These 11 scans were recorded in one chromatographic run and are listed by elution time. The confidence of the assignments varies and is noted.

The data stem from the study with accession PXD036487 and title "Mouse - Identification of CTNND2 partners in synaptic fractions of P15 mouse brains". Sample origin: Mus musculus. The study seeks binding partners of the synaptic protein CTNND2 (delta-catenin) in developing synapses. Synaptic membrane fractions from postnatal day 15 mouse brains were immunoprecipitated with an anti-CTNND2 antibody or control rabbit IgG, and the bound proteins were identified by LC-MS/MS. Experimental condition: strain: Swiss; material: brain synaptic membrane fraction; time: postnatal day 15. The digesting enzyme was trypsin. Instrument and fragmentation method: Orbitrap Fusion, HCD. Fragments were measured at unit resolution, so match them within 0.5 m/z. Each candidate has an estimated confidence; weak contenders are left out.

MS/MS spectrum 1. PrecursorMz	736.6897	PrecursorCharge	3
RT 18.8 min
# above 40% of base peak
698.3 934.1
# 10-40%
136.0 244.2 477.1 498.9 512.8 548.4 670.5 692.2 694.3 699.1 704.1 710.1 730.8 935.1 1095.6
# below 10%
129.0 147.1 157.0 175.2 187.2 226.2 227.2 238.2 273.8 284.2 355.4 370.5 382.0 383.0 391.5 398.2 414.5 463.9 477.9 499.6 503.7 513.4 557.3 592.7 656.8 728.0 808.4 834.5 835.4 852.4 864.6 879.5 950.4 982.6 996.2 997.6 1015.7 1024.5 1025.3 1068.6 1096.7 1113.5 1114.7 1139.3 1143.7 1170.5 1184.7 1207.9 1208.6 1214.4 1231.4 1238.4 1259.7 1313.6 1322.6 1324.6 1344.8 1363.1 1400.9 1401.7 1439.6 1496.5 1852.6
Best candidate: LQRGGSAPEGAAYAAPRGSS[Phospho]PK 0.95
Theoretical neutral mass: 2207.0484 Da
Matched intensity: 50%
From protein: Catenin delta-2 (Ctnnd2, O35927)
Fragment matches:
ion	m/z
y1	147.1
y2	244.2
y7	808.4
y8	879.5
y9	950.4
y10	1113.5
y10(2+)	557.3
y11	1184.7
b3	398.2
b7	670.5
b10(2+)	477.1
b11	1024.5
b11(2+)	512.8
b12(2+)	548.4
b15	1400.9
y2-18	226.2
y6-17	694.3
y8-98(2+)	391.5
y9-98	852.4
y10-98	1015.7
b15-18(2+)	692.2
b20-98(2+)	934.1
b21-98(2+)	982.6
b12 or y10-18	1095.6
precursor-98(3+)	704.1
precursor-18(3+)	730.8
immonium Y	136.0
b11 isotope	1025.3
y10 isotope	1114.7

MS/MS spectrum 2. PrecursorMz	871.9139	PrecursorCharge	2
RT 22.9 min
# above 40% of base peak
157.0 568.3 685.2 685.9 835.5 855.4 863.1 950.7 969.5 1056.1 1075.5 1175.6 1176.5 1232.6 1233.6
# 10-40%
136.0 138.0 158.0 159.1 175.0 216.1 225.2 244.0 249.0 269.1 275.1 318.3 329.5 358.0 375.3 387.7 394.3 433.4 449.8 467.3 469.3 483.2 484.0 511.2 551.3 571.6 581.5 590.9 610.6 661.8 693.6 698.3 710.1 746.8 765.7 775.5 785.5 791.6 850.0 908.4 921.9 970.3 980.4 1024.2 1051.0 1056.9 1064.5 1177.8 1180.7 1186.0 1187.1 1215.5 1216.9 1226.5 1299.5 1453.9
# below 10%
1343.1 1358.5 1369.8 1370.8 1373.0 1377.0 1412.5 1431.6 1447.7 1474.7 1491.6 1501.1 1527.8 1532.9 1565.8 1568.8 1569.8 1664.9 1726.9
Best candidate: TGSQHGPQN[Deamidated]AAAATFQR 0.95
Theoretical neutral mass: 1741.8132 Da
Matched intensity: 33%
From protein: Catenin delta-2 (Ctnnd2, O35927)
Fragment matches:
ion	m/z
y1	175.0
y4	551.3
y6	693.6
y8	835.5
y11	1175.6
y12	1232.6
y13	1369.8
y13(2+)	685.2
b2	159.1
b5	511.2
b6	568.3
b9	908.4
b16	1568.8
y12-17	1215.5
a5	483.2
precursor-18(2+)	863.1
y11 isotope	1176.5
y12 isotope	1233.6
b16 isotope	1569.8

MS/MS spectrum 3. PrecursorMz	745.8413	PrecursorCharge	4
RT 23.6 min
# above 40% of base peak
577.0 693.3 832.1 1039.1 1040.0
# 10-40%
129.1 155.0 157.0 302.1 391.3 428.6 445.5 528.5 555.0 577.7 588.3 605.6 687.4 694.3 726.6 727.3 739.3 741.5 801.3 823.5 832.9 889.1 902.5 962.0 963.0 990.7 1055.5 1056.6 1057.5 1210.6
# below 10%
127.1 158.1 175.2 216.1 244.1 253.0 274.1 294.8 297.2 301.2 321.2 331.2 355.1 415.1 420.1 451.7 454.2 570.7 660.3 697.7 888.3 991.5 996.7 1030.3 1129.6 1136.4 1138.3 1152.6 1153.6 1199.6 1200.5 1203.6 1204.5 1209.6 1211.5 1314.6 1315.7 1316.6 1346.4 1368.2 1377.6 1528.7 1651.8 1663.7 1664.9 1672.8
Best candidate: KENSEVNTPGFLPNHDHSEQYEHNR as its M+2 isotope 0.99
Theoretical neutral mass: 2977.3339 Da
Matched intensity: 44%
From protein: Zinc transporter ZIP10 (Slc39a10, Q6P5F6)
Fragment matches:
ion	m/z
y1	175.2
y9	1199.6
y10	1314.6
y11(2+)	726.6
y13(2+)	832.1
y13(3+)	555.0
y14(2+)	888.3
y15(2+)	962.0
y16(2+)	990.7
y17(2+)	1039.1
y17(3+)	693.3
b5	588.3
b5(2+)	294.8
b6	687.4
b7	801.3
b8	902.5
b8(2+)	451.7
b10	1056.6
b11	1203.6
b12	1316.6
b15	1664.9
b3-17	355.1
b10 isotope	1057.5
y9 isotope	1200.5
b11 isotope	1204.5
y10 isotope	1315.7

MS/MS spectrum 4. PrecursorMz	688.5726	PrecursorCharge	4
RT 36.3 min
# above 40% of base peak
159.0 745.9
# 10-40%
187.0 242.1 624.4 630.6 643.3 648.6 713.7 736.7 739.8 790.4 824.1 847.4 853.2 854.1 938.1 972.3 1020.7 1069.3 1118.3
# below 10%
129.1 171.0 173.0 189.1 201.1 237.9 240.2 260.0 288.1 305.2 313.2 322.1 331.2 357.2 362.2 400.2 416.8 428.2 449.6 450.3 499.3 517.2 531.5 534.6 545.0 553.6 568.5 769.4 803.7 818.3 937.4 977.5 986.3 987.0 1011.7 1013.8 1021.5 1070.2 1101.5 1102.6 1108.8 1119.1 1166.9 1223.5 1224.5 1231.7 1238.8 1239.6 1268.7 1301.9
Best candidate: SVTSAAPPS[Phospho]PATTHQHSLEEPSNGIR 0.85
Theoretical neutral mass: 2750.2661 Da
Matched intensity: 56%
From protein: A-kinase anchor protein 5 (Akap5, D3YVF0)
Fragment matches:
ion	m/z
y6	643.3
y6(2+)	322.1
y10	1101.5
y15(2+)	853.2
y17(2+)	937.4
y19(3+)	713.7
y20(2+)	1118.3
y20(3+)	745.9
y21(3+)	769.4
b2	187.0
b6	517.2
y18-98(2+)	972.3
y18-98(3+)	648.6
y20-18(3+)	739.8
b4-18	357.2
b5-18	428.2
b6-18	499.3
a2	159.0
a3	260.0
y19-98(2+) or y18(2+)	1020.7
y20-98(2+) or y19(2+)	1069.3
y10 isotope	1102.6

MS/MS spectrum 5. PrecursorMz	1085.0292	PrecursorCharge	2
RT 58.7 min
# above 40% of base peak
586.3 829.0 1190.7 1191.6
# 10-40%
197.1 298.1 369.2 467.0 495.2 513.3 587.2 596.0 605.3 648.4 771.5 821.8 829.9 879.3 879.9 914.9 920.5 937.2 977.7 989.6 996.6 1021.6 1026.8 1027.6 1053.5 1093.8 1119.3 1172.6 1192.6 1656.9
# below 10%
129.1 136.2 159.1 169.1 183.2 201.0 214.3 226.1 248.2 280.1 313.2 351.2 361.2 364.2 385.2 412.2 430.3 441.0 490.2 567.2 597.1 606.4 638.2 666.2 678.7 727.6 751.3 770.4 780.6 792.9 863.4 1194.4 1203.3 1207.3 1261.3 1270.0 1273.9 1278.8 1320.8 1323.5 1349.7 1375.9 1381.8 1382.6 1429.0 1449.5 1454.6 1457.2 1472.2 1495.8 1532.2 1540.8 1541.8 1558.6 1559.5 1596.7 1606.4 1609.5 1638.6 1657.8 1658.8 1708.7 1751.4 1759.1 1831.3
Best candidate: GASPVTPSTT[Phospho]PPPPTDPQLTK 0.70; or GASPVTPST[Phospho]TPPPPTDPQLTK 0.20; or GASPVTPS[Phospho]TTPPPPTDPQLTK 0.05
These differ only in where the modification sits.
From protein: Centrosomal protein of 170 kDa protein B (Cep170b, Q80U49)
Fragment matches for the first candidate:
ion	m/z
y2	248.2
y3	361.2
y5	586.3
y9	996.6
y10	1093.8
y11	1190.7
y11(2+)	596.0
y14	1559.5
y15	1656.9
y15(2+)	829.0
y18(2+)	977.7
b4	313.2
b5	412.2
b6	513.3
y12-98	1273.9
y13-18	1454.6
y14-18	1541.8
y14-18(2+)	771.5
y17-98	1759.1
b6-18	495.2
b13-98	1172.6
b14-18	1349.7
a9	770.4
b9-18 or y14(2+)	780.6
y16(2+) or y17-98(2+)	879.9
y5 isotope	587.2
y11 isotope	1191.6
y15 isotope	1657.8

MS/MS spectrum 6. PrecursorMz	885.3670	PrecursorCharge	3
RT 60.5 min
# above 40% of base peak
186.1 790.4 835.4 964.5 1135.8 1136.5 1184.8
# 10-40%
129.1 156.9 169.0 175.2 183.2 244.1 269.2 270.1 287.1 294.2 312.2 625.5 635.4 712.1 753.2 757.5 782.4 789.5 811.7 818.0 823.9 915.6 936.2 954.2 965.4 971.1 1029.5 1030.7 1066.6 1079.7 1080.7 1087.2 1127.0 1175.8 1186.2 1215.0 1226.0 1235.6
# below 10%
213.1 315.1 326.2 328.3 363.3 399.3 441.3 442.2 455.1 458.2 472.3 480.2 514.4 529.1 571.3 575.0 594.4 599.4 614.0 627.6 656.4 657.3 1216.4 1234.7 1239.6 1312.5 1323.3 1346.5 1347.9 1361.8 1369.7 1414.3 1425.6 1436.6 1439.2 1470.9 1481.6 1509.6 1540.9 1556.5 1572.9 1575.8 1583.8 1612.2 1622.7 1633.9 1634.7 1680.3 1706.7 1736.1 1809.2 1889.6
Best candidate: GQTPLTEGSEDLDGHS[Phospho]DPEESFAR 0.95
Theoretical neutral mass: 2653.0817 Da
Matched intensity: 50%
From protein: Reticulophagy regulator 3 (Retreg3, Q9CQV4)
Fragment matches:
ion	m/z
y1	175.2
y7	835.4
y11(2+)	656.4
y16(2+)	936.2
y17(2+)	964.5
y19(2+)	1079.7
y21(2+)	1184.8
y21(3+)	790.4
y22(3+)	823.9
b2	186.1
b3	287.1
y14-98	1556.5
y17-98(2+)	915.6
y19-98(2+)	1030.7
y20-98(2+)	1087.2
y20-18(2+)	1127.0
y22-98(2+)	1186.2
y22-18(2+)	1226.0
b2-17	169.0
b3-18	269.2
b3-17	270.1
y20(2+) or y21-98(2+)	1135.8

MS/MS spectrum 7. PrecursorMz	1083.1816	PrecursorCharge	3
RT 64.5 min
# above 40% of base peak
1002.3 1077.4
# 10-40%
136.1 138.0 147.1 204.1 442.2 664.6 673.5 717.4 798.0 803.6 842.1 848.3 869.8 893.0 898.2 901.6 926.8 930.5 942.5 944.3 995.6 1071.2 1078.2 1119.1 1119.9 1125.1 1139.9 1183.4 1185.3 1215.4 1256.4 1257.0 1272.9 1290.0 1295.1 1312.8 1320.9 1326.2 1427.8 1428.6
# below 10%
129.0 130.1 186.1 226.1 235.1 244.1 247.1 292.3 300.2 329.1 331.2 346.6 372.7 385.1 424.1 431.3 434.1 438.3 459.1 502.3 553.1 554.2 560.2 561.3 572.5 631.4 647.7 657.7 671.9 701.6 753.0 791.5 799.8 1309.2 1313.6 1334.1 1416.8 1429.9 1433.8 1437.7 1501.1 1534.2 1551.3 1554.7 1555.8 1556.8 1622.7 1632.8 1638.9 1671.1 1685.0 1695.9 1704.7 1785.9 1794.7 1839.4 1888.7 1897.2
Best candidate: QDSQFEFKGPQAAQEQDFYTVELERGAK as its M+1 isotope 0.98
Theoretical neutral mass: 3245.5265 Da
Matched intensity: 27%
From protein: Membrane-associated guanylate kinase, WW and PDZ domain-containing protein 1 (Magi1, Q6RHR9)
Fragment matches:
ion	m/z
y1	147.1
y6	673.5
y8	901.6
y11	1312.8
y12	1427.8
y14	1685.0
y16(2+)	942.5
y20(2+)	1119.1
y21(2+)	1183.4
y22(2+)	1257.0
y24(3+)	930.5
b2	244.1
b3	331.2
b4	459.1
y15-18(2+)	898.2
b2-18	226.1
b6-18	717.4
b13-18	1416.8
y26(3+) or y9	1002.3
immonium Y	136.1
y11 isotope	1313.6

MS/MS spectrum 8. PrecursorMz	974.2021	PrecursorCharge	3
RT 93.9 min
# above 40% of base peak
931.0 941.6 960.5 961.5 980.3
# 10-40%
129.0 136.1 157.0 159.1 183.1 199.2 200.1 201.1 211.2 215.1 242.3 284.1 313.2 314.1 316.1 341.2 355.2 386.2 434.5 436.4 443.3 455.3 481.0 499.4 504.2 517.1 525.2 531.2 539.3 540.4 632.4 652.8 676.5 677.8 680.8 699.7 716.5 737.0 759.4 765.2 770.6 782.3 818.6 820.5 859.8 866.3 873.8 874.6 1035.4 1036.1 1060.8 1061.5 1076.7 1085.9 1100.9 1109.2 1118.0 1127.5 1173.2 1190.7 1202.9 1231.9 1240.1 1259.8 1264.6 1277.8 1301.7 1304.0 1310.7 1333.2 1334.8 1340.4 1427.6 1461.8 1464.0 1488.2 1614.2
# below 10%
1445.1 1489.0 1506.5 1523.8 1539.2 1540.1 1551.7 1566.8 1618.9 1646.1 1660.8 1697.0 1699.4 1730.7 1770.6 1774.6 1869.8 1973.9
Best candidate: no confident match

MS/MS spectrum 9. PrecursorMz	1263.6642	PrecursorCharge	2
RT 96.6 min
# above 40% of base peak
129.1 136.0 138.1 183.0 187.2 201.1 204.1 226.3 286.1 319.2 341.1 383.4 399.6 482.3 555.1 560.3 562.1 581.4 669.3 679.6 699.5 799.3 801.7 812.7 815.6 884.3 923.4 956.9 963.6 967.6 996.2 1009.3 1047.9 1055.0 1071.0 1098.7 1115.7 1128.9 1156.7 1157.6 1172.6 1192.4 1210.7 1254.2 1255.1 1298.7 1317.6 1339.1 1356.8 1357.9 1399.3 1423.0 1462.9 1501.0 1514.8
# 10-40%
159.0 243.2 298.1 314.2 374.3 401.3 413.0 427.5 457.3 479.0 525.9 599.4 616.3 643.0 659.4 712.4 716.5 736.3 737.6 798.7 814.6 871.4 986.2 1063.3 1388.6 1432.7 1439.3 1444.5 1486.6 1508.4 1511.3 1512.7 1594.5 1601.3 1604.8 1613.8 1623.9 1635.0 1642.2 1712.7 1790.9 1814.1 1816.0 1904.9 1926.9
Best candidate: DAVLTVLTAQGVSIFPNVHQDGSR as its M+2 isotope 0.98
Theoretical neutral mass: 2523.3082 Da
Matched intensity: 17%
From protein: WD repeat and coiled-coil-containing protein (Wdcp, Q6NV72)
Fragment matches:
ion	m/z
y3	319.2
y5	562.1
y6	699.5
y7	798.7
y10	1156.7
y12	1356.8
y14	1512.7
y18(2+)	963.6
b2	187.2
b3	286.1
b6	599.4
b7	712.4
y15-17	1623.9
b5-18	482.3
b6-18	581.4
a2	159.0

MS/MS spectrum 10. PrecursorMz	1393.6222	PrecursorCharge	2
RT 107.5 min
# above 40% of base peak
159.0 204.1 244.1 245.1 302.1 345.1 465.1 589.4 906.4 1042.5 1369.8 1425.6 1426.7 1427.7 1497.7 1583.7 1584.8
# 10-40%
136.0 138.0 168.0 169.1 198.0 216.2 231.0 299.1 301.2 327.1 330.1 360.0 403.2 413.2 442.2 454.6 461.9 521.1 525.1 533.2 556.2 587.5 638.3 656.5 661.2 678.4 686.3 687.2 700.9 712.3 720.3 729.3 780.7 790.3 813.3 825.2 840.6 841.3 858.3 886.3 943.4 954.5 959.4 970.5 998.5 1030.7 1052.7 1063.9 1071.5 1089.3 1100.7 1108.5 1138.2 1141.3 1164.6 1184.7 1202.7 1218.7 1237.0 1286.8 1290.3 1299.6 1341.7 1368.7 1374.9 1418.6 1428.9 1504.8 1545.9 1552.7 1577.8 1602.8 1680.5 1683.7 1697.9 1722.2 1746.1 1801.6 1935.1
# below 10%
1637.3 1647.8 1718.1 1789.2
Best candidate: WDYYTEETLSAGPSYDWMMLTPK as its M+2 isotope 0.99
Theoretical neutral mass: 2783.2135 Da
Matched intensity: 25%
From protein: Myotubularin-related protein 13 (Sbf2, E9PXF8)
Fragment matches:
ion	m/z
y2	244.1
y3	345.1
y5	589.4
y6	720.3
y7	906.4
y11	1368.7
y12	1425.6
y14	1583.7
y22(2+)	1299.6
b2	302.1
b3	465.1
b5	729.3
b6	858.3
a7	959.4
immonium Y	136.0
y14 isotope	1584.8

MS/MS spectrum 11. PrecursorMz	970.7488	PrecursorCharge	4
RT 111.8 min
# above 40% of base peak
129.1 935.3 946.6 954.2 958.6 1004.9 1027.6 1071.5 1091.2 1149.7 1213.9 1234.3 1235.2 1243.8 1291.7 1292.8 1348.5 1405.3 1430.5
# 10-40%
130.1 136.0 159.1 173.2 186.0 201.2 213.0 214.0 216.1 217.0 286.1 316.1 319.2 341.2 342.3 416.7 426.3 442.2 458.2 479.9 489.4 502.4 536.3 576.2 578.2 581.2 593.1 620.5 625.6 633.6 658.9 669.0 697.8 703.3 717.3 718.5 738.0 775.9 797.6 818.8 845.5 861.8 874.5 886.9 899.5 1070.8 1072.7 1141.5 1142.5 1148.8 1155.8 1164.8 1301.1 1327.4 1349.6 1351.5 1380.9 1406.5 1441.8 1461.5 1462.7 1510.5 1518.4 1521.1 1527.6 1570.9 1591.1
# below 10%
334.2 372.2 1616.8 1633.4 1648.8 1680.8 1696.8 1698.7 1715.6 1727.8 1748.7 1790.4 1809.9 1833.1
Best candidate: KIPDEDFIILIDGLNEAEFHKPDYGDTIVSFLSK as its M+1 isotope 0.90
Theoretical neutral mass: 3877.9666 Da
Matched intensity: 32%
From protein: Protein TANC2 (Tanc2, A2A690)
Fragment matches:
ion	m/z
y5	581.2
y13	1441.8
y18(2+)	1027.6
y20(2+)	1148.8
y22(2+)	1234.3
y23(2+)	1291.7
y23(3+)	861.8
y24(2+)	1348.5
y24(3+)	899.5
y26(2+)	1461.5
y29(2+)	1648.8
b7	845.5
b8	958.6
b8(2+)	479.9
b9	1071.5
b9(2+)	536.3
b10(2+)	593.1
b15	1696.8
b20(2+)	1155.8
y1-18	129.1
y2-18	216.1
a4	426.3
immonium Y	136.0